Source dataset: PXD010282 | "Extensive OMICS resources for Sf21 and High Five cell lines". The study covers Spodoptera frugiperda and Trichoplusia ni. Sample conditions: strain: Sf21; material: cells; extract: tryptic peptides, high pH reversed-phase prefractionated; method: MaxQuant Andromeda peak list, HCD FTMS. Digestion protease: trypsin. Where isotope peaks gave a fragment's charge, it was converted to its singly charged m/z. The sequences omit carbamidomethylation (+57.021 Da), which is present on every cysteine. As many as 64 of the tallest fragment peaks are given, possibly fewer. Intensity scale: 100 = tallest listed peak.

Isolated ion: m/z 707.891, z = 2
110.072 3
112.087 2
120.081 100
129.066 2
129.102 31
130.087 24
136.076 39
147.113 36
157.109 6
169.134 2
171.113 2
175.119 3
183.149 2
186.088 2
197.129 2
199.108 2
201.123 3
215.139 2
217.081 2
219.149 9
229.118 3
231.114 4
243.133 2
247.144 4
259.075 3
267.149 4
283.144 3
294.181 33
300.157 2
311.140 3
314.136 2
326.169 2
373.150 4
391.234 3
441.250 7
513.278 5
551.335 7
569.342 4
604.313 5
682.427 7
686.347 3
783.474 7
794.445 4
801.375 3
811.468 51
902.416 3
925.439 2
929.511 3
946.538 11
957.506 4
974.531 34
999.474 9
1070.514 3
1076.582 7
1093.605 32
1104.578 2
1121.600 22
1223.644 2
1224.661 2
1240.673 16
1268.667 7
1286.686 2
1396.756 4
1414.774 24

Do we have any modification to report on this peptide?
No reportable modification.

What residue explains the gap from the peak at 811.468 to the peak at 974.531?
For a gap of 163.063, the match is tyrosine (Y), with residue mass 163.063.

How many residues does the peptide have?
A total of 11 residues.

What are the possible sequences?
RPLTTLEYFFK
Probability: 99%
Competing matches: none found

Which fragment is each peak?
[(112.087, "imm R-NH3"), (120.081, "imm F"), (129.102, "y1-H2O"), (130.087, "y1-NH3"), (136.076, "imm Y"), (147.113, "y1"), (197.129, "internal-LT-H2O"), (215.139, "internal-LT"), (243.133, "internal-LE"), (283.144, "internal-YF-CO"), (294.181, "y2"), (311.140, "internal-YF"), (441.250, "y3"), (551.335, "b5-H2O"), (569.342, "b5"), (604.313, "y4"), (682.427, "b6"), (783.474, "a7"), (794.445, "b7-NH3"), (811.468, "b7"), (946.538, "a8"), (957.506, "b8-NH3"), (974.531, "b8"), (1093.605, "a9"), (1104.578, "b9-NH3"), (1121.600, "b9"), (1240.673, "y10-H2O"), (1268.667, "b10"), (1414.774, "p")]

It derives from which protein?
Vacuole membrane protein 1 isoform X1 (LOC118274954, A0A9R0EYS4, Spodoptera frugiperda), residues 114 to 124; number of other genes with the same peptide: 2.

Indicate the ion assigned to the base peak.
The m/z 120.081 peak is imm F, meaning the immonium ion of phenylalanine.

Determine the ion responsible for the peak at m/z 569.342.
mz=569.342; ion=b5; description=the first 5 residues (RPLTT), charge 1+

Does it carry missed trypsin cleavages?
Count: 0.